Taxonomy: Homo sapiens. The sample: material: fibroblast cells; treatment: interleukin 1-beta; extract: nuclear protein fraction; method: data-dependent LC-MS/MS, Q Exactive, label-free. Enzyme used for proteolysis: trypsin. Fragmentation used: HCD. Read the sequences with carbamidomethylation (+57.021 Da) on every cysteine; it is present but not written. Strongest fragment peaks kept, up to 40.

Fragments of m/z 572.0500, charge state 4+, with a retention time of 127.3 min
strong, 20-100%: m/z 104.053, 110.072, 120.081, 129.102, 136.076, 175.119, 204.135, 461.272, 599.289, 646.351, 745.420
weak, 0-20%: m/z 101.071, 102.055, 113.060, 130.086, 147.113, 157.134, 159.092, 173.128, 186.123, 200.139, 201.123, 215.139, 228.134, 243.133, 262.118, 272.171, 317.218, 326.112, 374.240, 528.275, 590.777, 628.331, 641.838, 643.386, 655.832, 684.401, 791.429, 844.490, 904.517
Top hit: KAM(+15.99)KQGFEFNIMVVGQSGLGK - 95%
PTMs: oxidation on M3
Chemical formula: C101H165N27O29S2
Source protein: Septin-9 (SEPTIN9, Q9UHD8)
Protein's organism: Homo sapiens
Order not shown by the fragments: K1-A2, M3-N10, G15-Q16
Assigned peaks:
mz,ion
101.071,Q immonium
102.055,E immonium
104.053,M immonium
120.081,F immonium
129.102,y1-H2O
130.086,y1-NH3
147.113,y1
186.123,y2-H2O
200.139,b2
204.135,y2
228.134,int. NI
262.118,int. FN
317.218,y3
374.240,y4
461.272,y5
590.777,b10-NH3++
599.289,b10++
646.351,y7
655.832,b11++
745.420,y8
844.490,y9